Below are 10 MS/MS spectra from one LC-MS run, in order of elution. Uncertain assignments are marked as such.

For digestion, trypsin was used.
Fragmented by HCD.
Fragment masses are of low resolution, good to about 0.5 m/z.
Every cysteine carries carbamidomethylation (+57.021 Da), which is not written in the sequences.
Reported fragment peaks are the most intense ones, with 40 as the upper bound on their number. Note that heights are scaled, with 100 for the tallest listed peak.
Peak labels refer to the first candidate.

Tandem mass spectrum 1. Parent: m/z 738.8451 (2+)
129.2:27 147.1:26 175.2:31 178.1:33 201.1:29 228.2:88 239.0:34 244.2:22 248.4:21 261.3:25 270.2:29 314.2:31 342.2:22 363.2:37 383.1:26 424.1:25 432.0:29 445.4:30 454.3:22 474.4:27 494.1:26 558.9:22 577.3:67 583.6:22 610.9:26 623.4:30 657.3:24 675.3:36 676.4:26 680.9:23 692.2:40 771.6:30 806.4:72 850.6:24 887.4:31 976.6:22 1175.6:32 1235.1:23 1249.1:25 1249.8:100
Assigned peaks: y1 at 147.1, y3 at 363.2, y5 at 577.3, y6 at 692.2, y7 at 806.4, y9 at 976.6, y12 at 1249.8, b2 at 228.2, y1-H2O at 129.2
Plausible peptides:
- VQTGDGINN[Deamidated]DVDTK | 95%
Elemental formula: C59H97N17O27; Calculated monoisotopic mass: 1475.6740 Da

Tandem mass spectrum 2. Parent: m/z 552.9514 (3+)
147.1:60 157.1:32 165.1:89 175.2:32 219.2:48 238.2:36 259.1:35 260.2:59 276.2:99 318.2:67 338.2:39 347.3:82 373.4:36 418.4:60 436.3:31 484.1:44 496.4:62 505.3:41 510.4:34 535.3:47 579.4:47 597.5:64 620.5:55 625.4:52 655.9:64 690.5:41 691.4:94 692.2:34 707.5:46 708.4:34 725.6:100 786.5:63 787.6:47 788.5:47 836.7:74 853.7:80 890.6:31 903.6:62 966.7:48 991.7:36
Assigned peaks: y1 at 147.1, y2 at 260.2, y3 at 373.4, y4 at 510.4, y5 at 597.5, y6 at 725.6, y7 at 853.7, y8 at 966.7, y8(2+) at 484.1, y11(2+) at 620.5, y12(2+) at 655.9, b2 at 276.2, b3 at 347.3, b4 at 418.4, b5 at 505.3, b7 at 691.4
Plausible peptides:
- M[Oxidation]QAASGQ[Deamidated]LQQSHLLK | 75%
- M[Oxidation]QAASGQLQ[Deamidated]QSHLLK | 15%
Same sequence; the site is what is uncertain.

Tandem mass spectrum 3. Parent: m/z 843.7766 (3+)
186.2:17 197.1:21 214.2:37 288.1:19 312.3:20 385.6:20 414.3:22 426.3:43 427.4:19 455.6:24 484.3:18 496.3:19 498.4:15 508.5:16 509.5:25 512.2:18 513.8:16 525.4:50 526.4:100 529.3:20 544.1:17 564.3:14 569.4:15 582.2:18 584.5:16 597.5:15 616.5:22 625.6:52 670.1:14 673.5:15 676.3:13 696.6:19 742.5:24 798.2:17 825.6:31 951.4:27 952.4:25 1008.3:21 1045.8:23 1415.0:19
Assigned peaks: y2 at 288.1, y6 at 742.5, y12 at 1415.0, y17(2+) at 951.4, y18(2+) at 1008.3, b2 at 214.2, y4-NH3 at 496.3, b2-NH3 at 197.1, b5-NH3 at 498.4, a2 at 186.2
Plausible peptides:
- VNSDVLTVSTVN[Deamidated]SQDQVTQKPLR | 45%
- VNSDVLTVSTVNSQ[Deamidated]DQVTQKPLR | 20%
- VNSDVLTVSTVNSQDQ[Deamidated]VTQKPLR | 20%
Same sequence; the site is what is uncertain.

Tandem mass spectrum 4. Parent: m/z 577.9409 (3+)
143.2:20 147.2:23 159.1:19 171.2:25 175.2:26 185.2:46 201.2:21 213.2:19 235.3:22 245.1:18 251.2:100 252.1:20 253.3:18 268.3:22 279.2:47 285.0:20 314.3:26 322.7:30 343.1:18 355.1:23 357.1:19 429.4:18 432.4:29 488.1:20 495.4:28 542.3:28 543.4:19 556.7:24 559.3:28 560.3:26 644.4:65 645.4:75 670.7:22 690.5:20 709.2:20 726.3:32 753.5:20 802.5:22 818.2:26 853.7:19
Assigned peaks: y1 at 175.2, y3 at 432.4, y5 at 644.4, y5(2+) at 322.7, y7 at 802.5, b2 at 159.1
Plausible peptides:
- TGFYM[Oxidation]SLIGTPDEQR picked at isotope +1 | 70%

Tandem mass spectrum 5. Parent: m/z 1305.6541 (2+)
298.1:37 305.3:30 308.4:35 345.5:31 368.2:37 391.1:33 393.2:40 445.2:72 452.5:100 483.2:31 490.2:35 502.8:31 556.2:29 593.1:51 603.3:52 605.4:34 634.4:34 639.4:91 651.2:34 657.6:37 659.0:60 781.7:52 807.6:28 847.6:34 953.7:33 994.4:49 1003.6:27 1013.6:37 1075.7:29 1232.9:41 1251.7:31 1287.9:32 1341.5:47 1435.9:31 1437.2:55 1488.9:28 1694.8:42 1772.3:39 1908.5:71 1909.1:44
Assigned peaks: y5 at 593.1, y7 at 807.6, y14 at 1435.9, b4 at 490.2, b5 at 603.3, b10 at 1075.7
Plausible peptides:
- VEM[Oxidation]NLVTSQGVGQSIGSVTITETDK picked at isotope +1 | 85%
Elemental formula: C108H185N29O43S; Calculated monoisotopic mass: 2608.2902 Da

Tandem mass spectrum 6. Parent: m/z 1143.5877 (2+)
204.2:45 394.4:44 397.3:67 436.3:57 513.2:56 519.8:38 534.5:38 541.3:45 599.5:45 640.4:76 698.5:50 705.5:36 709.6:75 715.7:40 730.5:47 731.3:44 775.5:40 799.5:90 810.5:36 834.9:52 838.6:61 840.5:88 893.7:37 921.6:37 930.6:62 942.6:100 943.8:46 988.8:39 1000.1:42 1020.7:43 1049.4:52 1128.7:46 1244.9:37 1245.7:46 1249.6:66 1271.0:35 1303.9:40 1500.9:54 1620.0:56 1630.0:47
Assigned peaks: y2 at 204.2, y8 at 730.5, y10 at 942.6, y13 at 1271.0, b4-H2O at 394.4, b5-H2O at 541.3, b6-H2O at 640.4, y10 isotope at 943.8
Plausible peptides:
- EPQGFVADATINTPN[Deamidated]GVLVASGK | 30%

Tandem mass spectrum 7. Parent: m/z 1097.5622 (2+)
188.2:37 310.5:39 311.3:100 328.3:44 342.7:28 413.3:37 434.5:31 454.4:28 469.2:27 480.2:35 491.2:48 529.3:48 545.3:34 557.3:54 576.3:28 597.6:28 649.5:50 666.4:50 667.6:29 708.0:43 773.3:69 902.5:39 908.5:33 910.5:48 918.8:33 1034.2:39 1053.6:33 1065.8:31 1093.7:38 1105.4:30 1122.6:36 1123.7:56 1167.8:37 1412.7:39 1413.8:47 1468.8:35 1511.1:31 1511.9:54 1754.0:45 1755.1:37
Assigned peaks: y11 at 1065.8, y12 at 1122.6, y19 at 1754.0, b3 at 328.3, b7-H2O at 666.4, b16-H2O at 1468.8, y19 isotope at 1755.1
Plausible peptides:
- IITIGSVVGTMGN[Deamidated]GGQANYAAAK | 70%
- IITIGSVVGTMGNGGQ[Deamidated]ANYAAAK | 15%
Same sequence; the site is what is uncertain.

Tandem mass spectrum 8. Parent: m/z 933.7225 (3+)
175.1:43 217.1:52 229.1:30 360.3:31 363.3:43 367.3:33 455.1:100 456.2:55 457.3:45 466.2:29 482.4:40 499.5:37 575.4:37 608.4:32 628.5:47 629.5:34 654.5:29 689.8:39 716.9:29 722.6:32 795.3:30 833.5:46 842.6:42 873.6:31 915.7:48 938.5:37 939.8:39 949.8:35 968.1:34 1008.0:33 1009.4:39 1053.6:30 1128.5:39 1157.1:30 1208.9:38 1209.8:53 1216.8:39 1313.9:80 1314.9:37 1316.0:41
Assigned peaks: y1 at 175.1, y5 at 575.4, y6 at 722.6, y8 at 938.5, y9 at 1053.6, y10 at 1216.8, b2 at 217.1, b8 at 795.3, b10 at 1009.4, a7 at 654.5
Plausible peptides:
- TDADAADLITSDCDPYDSEFITGER, carrying a sodium ion in place of a proton (+21.982 Da) at an undetermined site | 40%

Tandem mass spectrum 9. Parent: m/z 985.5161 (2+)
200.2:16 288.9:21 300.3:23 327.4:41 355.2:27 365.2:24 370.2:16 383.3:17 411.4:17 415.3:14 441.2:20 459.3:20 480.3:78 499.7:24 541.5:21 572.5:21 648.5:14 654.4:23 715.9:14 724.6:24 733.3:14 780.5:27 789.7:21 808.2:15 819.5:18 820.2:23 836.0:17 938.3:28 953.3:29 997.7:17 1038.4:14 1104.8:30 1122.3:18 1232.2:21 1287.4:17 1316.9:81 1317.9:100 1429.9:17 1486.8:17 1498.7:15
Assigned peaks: y6 at 789.7, y9 at 1104.8, y11 at 1316.9, y12 at 1429.9, y12(2+) at 715.9, y13 at 1486.8, y15(2+) at 836.0, b3 at 300.3, b6 at 541.5, b7 at 654.4
Plausible peptides:
- N[Deamidated]AIPSGIPDESVPLYLQR | 65%

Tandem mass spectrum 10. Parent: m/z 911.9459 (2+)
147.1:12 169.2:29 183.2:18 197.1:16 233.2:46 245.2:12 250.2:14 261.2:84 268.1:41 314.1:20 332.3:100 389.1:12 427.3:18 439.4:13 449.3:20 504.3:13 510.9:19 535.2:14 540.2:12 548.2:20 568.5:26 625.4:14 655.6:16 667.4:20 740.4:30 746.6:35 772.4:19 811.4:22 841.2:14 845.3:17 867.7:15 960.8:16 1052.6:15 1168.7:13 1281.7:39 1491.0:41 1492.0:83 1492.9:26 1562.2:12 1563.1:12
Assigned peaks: y1 at 147.1, y5 at 625.4, y6 at 740.4, y7 at 811.4, y10 at 1168.7, y11 at 1281.7, y13 at 1492.0, y13(2+) at 746.6, b2 at 261.2, b3 at 332.3, b6 at 655.6, b13 at 1491.0, a2 at 233.2, y13 isotope at 1492.9
Plausible peptides:
- M[Oxidation]IAPILDEIADEYQ[Deamidated]GK | 95%
Elemental formula: C80H127N17O29S; Calculated monoisotopic mass: 1821.8706 Da